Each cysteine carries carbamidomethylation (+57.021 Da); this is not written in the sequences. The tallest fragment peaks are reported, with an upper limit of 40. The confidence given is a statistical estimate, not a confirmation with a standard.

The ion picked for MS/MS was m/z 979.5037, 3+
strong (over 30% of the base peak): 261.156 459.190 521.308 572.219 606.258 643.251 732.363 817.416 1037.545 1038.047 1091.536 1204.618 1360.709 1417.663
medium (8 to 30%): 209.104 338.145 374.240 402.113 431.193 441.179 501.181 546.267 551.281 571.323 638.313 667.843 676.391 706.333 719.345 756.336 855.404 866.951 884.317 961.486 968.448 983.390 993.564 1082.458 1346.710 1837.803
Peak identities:
ion	m/z
b2	209.104
b3	338.145
y10(2+)	546.267
y5	551.281
y6	638.313
b12(2+)	667.843
b13(2+)	732.363
b15(2+)	817.416
b16(2+)	866.951
y10	1091.536
y11	1204.618
y13	1360.709
Match: AHEPKPITM[+15.9949]IAEEIGVLPNELSPYGSK, probability 0.90
PTMs: oxidation on M9; Chemical formula: C131H210N32O42S; Theoretical neutral mass: 2935.5001 Da; Matched intensity: 33%; Backbone bonds with an ion: 10 of 26; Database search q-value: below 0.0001; Precursor neutral mass: 2935.489 Da; Residues whose order the peaks leave open: A1-H2, P4-E12, P18-L21, P23-K27

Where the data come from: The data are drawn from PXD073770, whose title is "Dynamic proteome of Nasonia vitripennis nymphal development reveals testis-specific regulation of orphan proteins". Sampled organism(s): Nasonia vitripennis. The digesting enzyme was trypsin. These spectra were measured on Q Exactive HF.